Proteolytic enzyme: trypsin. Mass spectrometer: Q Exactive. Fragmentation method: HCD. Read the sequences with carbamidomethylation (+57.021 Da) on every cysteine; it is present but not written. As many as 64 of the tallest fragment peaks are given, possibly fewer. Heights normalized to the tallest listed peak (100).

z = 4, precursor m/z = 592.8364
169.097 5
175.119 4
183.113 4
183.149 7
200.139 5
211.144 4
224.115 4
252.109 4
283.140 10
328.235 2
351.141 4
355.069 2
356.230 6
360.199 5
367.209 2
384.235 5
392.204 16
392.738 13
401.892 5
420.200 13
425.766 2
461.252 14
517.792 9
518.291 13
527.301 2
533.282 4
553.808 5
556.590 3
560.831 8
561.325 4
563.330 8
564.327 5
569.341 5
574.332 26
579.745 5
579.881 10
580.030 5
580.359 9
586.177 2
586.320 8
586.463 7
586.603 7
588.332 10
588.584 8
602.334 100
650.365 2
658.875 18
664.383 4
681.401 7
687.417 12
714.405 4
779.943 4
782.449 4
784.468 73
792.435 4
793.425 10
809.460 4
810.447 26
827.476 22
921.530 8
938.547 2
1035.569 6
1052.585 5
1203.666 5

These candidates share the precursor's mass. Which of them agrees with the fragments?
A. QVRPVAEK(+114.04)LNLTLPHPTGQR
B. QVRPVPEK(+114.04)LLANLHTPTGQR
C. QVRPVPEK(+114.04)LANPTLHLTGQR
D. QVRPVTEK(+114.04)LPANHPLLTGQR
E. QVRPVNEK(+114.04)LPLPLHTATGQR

Best fit: D

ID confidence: high
Ions assigned: 602.334 is y11++; 784.468 is y7; 574.332 is y5; 810.447 is b7; 658.875 is y12++; 461.252 is y4; 420.200 is int PANH; 518.291 is y9++; 392.738 is y7++; 687.417 is y6; 588.332 is parent-H2O++++; 283.140 is int PAN; 793.425 is b7-NH3; 517.792 is b8-H2O++; 580.359 is b5; 921.530 is y8; 588.584 is parent-NH3++++; 563.330 is b5-NH3; 586.320 is int TEK(+114.04)L; 681.401 is b6; 183.149 is int LP-CO; 356.230 is int K(+114.04)L; 1035.569 is y9; 401.892 is y11+++; 384.235 is b3; 1052.585 is b8; 553.808 is y10++; 1203.666 is y11; 200.139 is a2; 169.097 is int PA; 360.199 is y3; 175.119 is y1; 211.144 is int LP; 664.383 is b6-NH3; 714.405 is y18+++; 792.435 is b7-H2O; 779.943 is y13++; 782.449 is a7; 252.109 is int NH; 224.115 is int NH-CO; 328.235 is int K(+114.04)L-CO; 367.209 is b3-NH3; 650.365 is y12-NH3++